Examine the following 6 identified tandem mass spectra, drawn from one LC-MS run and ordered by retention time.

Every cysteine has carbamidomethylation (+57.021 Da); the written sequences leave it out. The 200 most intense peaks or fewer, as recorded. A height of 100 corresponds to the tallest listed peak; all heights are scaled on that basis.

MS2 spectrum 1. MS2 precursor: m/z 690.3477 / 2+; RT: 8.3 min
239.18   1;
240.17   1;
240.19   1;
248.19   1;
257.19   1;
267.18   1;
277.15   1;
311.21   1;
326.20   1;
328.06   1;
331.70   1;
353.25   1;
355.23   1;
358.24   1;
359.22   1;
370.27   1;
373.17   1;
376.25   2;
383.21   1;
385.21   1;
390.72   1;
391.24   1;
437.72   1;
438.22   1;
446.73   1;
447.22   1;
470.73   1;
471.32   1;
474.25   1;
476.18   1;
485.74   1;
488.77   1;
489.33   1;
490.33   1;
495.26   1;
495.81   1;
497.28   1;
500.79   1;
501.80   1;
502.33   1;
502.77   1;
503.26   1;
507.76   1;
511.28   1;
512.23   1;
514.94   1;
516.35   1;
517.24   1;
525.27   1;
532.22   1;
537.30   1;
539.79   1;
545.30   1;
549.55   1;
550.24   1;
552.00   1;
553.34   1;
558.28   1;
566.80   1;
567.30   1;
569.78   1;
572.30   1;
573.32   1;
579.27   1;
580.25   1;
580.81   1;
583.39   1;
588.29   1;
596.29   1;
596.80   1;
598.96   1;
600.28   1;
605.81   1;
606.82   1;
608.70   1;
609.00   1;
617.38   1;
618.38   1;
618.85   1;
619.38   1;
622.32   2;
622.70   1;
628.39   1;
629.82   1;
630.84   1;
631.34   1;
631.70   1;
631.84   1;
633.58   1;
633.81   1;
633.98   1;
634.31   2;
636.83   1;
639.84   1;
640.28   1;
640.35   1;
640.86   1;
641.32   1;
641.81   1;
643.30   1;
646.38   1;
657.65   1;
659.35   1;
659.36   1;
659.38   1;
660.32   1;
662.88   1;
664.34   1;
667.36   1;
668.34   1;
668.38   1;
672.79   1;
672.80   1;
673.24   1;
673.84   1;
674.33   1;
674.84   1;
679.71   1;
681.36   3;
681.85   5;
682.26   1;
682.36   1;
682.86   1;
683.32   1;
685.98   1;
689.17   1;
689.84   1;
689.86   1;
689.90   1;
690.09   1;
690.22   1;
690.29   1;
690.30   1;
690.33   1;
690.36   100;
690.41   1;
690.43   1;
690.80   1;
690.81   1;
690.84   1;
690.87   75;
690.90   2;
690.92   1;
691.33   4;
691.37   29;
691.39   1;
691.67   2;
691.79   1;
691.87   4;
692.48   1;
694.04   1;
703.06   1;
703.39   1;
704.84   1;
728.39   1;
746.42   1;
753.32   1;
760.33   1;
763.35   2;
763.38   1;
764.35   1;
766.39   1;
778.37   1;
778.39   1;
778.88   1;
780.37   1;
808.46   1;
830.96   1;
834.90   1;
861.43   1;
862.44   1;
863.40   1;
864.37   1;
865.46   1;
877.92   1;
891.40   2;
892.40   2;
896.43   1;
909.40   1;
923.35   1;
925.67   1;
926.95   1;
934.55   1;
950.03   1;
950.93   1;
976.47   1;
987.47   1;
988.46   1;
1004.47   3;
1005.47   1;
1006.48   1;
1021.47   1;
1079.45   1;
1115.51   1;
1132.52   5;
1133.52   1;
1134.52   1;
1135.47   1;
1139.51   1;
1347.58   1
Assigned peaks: y2 +KT at 248.19, y3 +Q at 376.25, y4 +L at 489.33, y5 +Q at 617.38, y6 +E at 746.42, y7 +D at 861.43, y8++ +Q at 495.26, y9++ +R at 573.32, b3 +YAR at 391.24, b5 +QD at 634.31, b6 +E at 763.35, b7 +Q at 891.40, b8 +L at 1004.47, b9 +Q at 1132.52, y3-H2O at 358.24, y3-NH3 at 359.22, y4-H2O at 471.32, y6-H2O at 728.39, b3-H2O at 373.17, b4-NH3 at 502.33, b8-NH3 at 987.47, b9-NH3 at 1115.51, a8 at 976.47, parent-H2O++ at 681.36, y5 iso1 at 618.38, y7 iso1 at 862.44, b7 iso1 at 892.40, b8 iso1 at 1005.47, b9 iso1 at 1133.52
Likeliest peptide: YARQDEQLQKT (99%)
PTMs: none
Intensity explained: 10%
Protein's organism: Homo sapiens
Cleavage: one end was not made by the enzyme

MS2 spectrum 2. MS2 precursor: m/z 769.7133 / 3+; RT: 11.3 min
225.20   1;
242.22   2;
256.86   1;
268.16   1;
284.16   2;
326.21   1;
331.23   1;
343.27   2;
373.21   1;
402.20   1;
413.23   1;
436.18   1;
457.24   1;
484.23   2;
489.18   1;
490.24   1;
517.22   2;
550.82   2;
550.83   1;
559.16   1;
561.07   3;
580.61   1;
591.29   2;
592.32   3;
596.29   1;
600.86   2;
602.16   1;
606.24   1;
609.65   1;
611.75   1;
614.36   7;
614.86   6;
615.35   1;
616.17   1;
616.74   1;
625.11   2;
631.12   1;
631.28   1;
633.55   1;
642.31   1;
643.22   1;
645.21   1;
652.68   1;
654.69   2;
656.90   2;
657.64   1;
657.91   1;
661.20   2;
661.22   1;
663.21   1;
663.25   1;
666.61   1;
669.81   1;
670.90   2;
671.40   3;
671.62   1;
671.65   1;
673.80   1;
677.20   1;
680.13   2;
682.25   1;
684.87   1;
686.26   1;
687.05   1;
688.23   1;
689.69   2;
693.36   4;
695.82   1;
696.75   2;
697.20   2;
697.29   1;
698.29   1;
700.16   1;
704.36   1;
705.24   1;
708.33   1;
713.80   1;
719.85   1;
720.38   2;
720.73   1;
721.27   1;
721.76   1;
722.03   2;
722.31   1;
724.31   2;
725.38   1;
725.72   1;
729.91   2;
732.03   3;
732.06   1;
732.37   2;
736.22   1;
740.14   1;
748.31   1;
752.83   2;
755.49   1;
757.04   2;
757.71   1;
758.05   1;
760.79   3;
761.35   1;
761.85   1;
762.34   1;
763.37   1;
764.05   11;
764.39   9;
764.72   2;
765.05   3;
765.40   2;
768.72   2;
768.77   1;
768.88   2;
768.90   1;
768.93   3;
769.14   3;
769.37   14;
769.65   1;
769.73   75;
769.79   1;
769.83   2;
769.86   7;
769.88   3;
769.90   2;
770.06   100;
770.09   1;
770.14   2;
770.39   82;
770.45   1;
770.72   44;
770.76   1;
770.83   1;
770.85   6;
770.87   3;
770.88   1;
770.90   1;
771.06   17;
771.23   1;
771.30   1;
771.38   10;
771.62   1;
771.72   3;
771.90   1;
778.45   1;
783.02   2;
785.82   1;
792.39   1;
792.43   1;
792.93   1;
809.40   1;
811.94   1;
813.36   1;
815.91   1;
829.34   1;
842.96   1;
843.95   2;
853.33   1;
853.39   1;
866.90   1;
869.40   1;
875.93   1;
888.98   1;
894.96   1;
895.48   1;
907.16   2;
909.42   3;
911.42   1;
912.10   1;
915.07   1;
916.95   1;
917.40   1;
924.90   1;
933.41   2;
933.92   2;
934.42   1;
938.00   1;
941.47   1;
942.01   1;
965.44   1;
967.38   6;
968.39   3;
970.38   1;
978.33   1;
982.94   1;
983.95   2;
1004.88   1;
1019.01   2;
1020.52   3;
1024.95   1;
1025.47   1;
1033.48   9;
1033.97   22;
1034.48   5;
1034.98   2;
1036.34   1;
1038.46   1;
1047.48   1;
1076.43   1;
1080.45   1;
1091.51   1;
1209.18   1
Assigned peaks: y6 at 724.31, y7 +E at 853.33, y8 +N at 967.38, y8++ at 484.23, y9 +I at 1080.45, y11++ +QV at 654.69, y16++ at 933.41, y18++ +TV at 1033.97, y18+++ at 689.69, b2 +IK at 242.22, b3 +T at 343.27, b11++ at 614.36, b12++ +I at 670.90, parent-H2O+++ at 764.05, y6 iso1 at 725.38, y8 iso1 at 968.39
Likeliest peptide: IKTVETRDGQVINETSQHHD (99%)
PTMs: none
Intensity explained: 10%
Protein's organism: Homo sapiens
Cleavage: one end was not made by the enzyme

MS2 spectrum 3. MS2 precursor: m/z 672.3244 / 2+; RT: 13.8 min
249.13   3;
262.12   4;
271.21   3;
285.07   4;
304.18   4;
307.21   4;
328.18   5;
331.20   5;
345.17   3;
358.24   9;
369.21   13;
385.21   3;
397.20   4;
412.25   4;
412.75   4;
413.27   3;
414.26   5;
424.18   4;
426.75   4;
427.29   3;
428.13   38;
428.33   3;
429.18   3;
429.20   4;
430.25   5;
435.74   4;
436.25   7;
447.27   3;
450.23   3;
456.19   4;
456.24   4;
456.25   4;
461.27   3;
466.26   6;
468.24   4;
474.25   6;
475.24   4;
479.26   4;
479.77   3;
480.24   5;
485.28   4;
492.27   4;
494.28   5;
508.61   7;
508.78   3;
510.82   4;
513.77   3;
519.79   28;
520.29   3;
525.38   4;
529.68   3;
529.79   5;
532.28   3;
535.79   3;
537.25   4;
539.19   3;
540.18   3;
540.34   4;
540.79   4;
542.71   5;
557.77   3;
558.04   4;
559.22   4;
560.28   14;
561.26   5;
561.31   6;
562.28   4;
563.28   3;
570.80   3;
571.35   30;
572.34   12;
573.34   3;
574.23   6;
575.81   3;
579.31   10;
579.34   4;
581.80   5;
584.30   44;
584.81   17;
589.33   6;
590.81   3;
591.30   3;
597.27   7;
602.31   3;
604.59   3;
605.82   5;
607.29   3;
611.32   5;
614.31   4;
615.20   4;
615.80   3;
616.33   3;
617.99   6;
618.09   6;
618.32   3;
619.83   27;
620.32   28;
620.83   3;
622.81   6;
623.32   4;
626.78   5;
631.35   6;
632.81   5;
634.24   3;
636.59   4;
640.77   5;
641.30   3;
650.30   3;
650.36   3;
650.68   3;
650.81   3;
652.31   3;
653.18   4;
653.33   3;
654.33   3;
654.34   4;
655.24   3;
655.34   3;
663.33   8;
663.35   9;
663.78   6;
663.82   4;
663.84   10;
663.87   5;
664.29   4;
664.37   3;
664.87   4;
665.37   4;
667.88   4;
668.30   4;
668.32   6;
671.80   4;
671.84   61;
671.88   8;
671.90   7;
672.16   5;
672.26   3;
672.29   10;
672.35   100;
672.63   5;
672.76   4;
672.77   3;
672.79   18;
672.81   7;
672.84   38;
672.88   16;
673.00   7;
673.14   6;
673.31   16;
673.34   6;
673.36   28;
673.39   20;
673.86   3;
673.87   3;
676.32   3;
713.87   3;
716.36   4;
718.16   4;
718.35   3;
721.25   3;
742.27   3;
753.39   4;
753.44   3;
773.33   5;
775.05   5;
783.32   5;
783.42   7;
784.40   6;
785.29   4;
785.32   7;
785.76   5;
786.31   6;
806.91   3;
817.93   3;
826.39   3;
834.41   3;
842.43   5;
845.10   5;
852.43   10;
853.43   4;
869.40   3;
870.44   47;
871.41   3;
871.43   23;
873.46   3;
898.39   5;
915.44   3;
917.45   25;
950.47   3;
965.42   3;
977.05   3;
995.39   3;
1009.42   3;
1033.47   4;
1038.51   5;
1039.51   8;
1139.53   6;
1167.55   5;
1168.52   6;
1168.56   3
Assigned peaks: y5 at 474.25, y7 +DS at 676.32, y8 +P at 773.33, b4 at 456.25, b5 +D at 571.35, b6 +P at 668.32, b7 +D at 783.42, b8 +S at 870.44, b10 +PA at 1038.51, b10++ at 519.79, b11 +E at 1167.55, b11++ at 584.30, b12++ +A at 619.83, b6-H2O at 650.36, b8-H2O at 852.43, b9-NH3 at 950.47, a4 at 428.33, parent-H2O++ at 663.35, b5 iso1 at 572.34, b8 iso1 at 871.41
Likeliest peptide: IRSVDPDSPAEAS (99%)
PTMs: none
Intensity explained: 18%
Protein's organism: Homo sapiens
Cleavage: one end was not made by the enzyme

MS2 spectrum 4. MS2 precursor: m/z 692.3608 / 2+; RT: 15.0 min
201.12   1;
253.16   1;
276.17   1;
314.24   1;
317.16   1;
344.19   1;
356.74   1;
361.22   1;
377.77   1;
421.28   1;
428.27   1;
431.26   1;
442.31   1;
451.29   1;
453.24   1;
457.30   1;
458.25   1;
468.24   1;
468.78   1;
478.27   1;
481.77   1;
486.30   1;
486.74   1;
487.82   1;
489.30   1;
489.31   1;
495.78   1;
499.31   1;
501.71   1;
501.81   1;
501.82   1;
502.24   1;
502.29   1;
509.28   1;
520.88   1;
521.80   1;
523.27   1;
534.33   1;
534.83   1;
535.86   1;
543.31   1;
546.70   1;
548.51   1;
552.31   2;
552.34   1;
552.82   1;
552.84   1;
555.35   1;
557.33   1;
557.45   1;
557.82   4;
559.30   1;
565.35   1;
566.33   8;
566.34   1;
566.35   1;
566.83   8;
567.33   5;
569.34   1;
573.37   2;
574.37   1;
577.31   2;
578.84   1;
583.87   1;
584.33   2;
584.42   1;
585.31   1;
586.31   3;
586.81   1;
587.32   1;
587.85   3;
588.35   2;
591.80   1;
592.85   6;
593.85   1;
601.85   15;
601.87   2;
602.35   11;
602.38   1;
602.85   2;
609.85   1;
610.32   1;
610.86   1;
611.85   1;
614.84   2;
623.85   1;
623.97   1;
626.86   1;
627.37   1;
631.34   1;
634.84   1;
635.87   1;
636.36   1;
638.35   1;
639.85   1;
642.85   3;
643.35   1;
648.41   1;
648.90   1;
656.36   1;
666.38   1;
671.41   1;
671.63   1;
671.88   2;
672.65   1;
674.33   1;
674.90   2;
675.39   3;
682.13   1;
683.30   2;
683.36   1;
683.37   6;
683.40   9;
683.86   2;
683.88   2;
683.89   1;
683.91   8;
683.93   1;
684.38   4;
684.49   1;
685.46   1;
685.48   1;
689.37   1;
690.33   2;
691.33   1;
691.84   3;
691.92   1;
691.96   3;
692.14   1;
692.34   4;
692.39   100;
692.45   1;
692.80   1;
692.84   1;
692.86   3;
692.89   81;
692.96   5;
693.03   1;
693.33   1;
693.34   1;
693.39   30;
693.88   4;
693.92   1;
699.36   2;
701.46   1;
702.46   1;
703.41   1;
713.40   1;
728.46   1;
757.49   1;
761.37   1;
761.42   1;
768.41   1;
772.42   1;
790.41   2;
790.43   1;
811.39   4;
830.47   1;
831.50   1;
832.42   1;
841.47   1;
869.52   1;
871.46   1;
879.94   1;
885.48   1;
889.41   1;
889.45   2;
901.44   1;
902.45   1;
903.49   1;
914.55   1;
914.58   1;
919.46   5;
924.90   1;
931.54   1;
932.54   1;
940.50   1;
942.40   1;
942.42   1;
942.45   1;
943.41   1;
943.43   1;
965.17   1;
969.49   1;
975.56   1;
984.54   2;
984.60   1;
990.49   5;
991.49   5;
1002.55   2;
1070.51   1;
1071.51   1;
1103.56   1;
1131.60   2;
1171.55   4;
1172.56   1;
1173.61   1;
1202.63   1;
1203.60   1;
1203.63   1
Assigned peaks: y2 +AY at 253.16, y4 +AE at 453.24, y7 +KET at 811.39, y8 +M at 942.42, y9 +K at 1070.51, y9++ at 535.86, y10 +T at 1171.55, y10++ at 586.31, y11++ +L at 642.85, b3 +VLT at 314.24, b4 +K at 442.31, b5 +M at 573.37, b6 +K at 701.46, b7 +E at 830.47, b8 +T at 931.54, b9 +A at 1002.55, b10 +E at 1131.60, b10++ at 566.33, b11 +A at 1202.63, b11++ at 601.85, b5-H2O at 555.35, b8-NH3 at 914.58, b9-H2O at 984.54, b5 iso1 at 574.37, b6 iso1 at 702.46, b8 iso1 at 932.54, y10 iso1 at 1172.56
Likeliest peptide: VLTKMKETAEAY (99%)
PTMs: none
Intensity explained: 11%
Protein's organism: Homo sapiens
Cleavage: one end was not made by the enzyme

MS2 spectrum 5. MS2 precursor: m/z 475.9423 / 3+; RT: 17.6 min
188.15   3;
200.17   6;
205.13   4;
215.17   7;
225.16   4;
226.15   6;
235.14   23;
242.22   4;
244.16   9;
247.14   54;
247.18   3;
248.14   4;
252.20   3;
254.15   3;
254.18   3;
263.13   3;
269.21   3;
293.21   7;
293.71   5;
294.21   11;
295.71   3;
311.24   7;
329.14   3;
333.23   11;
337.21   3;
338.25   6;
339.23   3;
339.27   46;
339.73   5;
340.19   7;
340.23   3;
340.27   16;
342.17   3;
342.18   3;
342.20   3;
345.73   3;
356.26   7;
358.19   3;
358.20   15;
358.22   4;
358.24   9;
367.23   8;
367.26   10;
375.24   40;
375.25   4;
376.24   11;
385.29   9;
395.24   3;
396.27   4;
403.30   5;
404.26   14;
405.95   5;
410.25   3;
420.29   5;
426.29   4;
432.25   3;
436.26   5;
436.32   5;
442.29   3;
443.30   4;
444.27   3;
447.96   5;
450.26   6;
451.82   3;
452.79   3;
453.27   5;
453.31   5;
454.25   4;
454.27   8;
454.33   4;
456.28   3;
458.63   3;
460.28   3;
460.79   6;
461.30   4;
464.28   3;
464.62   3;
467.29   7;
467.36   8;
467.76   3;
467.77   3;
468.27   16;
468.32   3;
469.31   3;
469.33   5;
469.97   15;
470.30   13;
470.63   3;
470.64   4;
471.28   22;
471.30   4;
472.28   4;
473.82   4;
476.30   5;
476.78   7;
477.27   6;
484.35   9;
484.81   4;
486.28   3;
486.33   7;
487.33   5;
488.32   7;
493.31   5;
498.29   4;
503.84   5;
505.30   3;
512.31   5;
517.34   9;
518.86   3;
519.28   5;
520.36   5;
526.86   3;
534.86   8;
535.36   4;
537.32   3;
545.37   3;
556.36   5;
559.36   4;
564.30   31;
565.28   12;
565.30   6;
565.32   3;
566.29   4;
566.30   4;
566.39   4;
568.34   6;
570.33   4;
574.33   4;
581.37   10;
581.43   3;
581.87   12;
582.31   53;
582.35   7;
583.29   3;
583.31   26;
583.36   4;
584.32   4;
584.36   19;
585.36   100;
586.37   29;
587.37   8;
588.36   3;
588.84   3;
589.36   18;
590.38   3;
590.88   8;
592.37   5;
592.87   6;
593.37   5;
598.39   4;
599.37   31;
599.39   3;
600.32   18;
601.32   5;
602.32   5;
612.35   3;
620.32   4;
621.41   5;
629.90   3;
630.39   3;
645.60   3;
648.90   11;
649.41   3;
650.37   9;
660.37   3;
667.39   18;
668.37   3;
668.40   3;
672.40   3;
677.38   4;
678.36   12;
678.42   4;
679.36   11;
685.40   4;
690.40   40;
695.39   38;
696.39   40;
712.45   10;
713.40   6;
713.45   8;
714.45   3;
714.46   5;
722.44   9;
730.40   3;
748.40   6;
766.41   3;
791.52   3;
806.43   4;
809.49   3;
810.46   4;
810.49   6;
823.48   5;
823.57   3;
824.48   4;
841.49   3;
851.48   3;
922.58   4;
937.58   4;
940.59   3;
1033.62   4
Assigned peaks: y2 +PM at 247.14, y3 +K at 375.24, y4 +I at 488.32, y5 +P at 585.36, y8 +NLK at 940.59, y11++ +LDK at 648.90, b3 +ELD at 358.20, b4 +K at 486.28, b7 +NLK at 841.49, b4-H2O at 468.27, b5-H2O at 582.31, b6-H2O at 695.39, b9-H2O++ at 517.34, b10-H2O++ at 581.37, y4-NH3 or y8++ at 471.28, y6 or b6 at 713.45, y5 iso1 at 586.37
Likeliest peptide: ELDKNLKPIKPM (99%)
PTMs: none
Intensity explained: 27%
Cleavage: one end was not made by the enzyme

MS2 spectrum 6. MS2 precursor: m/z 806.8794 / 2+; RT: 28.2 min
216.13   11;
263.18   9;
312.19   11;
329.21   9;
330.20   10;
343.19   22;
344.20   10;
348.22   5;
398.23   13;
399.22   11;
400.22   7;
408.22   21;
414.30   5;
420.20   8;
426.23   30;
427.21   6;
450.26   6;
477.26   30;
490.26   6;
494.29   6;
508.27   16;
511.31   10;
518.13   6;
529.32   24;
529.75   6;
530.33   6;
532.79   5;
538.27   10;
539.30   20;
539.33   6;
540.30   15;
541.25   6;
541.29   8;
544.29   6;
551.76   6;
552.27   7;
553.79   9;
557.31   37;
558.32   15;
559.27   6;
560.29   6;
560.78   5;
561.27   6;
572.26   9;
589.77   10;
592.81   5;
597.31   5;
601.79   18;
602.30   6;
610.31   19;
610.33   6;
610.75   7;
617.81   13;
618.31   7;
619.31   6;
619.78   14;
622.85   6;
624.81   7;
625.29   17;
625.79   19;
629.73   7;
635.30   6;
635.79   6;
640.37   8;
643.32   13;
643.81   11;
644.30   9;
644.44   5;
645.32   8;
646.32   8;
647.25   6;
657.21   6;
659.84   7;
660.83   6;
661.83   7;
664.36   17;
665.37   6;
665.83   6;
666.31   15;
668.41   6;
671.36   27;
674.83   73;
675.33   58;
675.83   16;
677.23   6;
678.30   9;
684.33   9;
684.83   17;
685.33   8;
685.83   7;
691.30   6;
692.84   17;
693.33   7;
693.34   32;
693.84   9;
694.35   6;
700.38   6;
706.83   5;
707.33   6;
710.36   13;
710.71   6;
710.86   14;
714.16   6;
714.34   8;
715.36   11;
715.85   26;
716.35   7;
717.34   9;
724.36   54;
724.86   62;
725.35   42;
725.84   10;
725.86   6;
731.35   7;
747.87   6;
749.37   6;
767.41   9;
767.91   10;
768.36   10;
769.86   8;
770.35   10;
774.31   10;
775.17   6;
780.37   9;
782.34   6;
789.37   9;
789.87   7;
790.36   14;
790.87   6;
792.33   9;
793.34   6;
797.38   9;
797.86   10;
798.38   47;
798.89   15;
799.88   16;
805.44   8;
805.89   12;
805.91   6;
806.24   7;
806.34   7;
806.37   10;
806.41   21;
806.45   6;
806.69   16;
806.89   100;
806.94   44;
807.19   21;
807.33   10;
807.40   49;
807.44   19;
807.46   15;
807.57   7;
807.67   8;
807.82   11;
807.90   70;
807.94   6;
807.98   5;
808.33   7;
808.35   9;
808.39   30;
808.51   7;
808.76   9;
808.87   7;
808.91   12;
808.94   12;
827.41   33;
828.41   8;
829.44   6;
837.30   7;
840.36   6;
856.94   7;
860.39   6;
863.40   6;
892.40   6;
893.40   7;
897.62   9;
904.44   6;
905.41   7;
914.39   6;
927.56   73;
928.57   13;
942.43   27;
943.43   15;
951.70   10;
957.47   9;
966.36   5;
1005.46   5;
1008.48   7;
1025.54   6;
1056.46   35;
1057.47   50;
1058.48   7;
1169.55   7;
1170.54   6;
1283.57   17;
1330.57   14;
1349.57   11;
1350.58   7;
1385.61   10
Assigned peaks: y4 at 508.27, y5 +R at 664.36, y6 +Y at 827.41, y6++ at 414.30, y7 +D at 942.43, y8 +N at 1056.46, y9 +L at 1169.55, y10 +N at 1283.57, b3 +EVT at 330.20, b5 +NL at 557.31, b6 +N at 671.36, b11++ at 674.83, b12++ +V at 724.36, y4-H2O at 490.26, y5-H2O at 646.32, b3-H2O at 312.19, b4-H2O at 426.23, b5-H2O at 539.30, b7-H2O at 768.36, b11-H2O at 1330.57, parent-H2O++ at 797.86, b5 iso1 at 558.32, y5 iso1 at 665.37, y6 iso1 at 828.41, y7 iso1 at 943.43, y9 iso1 at 1170.54
Likeliest peptide: EVTNLNDYRENVF (99%)
PTMs: none
Intensity explained: 19%
Protein's organism: Homo sapiens
Cleavage: one end was not made by the enzyme

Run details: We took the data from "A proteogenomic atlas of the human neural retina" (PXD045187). Organism of origin: Homo sapiens. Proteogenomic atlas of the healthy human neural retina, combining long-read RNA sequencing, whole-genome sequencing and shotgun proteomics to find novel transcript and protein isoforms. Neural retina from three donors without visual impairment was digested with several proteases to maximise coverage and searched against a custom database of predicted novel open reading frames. The proteins underwent chymotrypsin digestion. Source instrument: timsTOF Pro 2. Fragment tolerance: 0.5 m/z.